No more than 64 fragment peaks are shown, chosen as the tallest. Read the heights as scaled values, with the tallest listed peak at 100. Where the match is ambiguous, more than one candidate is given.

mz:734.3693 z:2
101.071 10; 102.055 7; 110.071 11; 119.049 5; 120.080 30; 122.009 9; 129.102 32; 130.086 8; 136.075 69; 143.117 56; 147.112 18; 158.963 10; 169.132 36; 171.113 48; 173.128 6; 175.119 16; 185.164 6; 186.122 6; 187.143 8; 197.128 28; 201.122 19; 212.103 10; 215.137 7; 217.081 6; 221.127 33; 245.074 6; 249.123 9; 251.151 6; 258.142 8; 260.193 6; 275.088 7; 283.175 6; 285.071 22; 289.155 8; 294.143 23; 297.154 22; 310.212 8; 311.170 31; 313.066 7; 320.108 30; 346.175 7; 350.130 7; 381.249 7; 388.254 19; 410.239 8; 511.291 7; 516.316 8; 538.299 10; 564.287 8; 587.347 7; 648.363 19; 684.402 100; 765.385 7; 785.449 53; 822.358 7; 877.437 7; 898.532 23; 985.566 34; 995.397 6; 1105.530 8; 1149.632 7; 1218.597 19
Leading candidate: GIC[Methylthio]YSLTPAQLQK, 99%
Elemental formula: C64H106N16O19S2
Intensity explained: 62%
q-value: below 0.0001
Protein match: Myosin-2 (MYO2, P19524)
Taxon: Saccharomyces cerevisiae
Neutral mass: 1466.724 Da
Assigned peaks:
  147.112 y1
  388.254 y3
  516.316 y4
  587.347 y5
  684.402 y6
  785.449 y7
  898.532 y8
  985.566 y9
  171.113 b2
  320.108 b3
  129.102 y1-H2O
  130.086 y1-NH3
  258.142 y2-NH3
  143.117 a2
  173.128 SL-CO internal
  187.143 LT-CO internal
  197.128 LT-H2O internal
  201.122 SL internal
  215.137 LT internal
  285.071 C[Methylthio]Y-CO internal
  297.154 PAQ internal
  313.066 C[Methylthio]Y internal
  410.239 PAQL internal
  538.299 PAQLQ internal
  101.071 imm Q
  136.075 imm Y

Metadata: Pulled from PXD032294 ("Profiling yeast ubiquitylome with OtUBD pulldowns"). Organism: Saccharomyces cerevisiae. Sample conditions: material: whole cell lysate, affinity pulldown eluate; medium: YPD; time: mid-exponential phase. Enzymatic digestion was performed using trypsin. Instrument for these spectra: Q Exactive.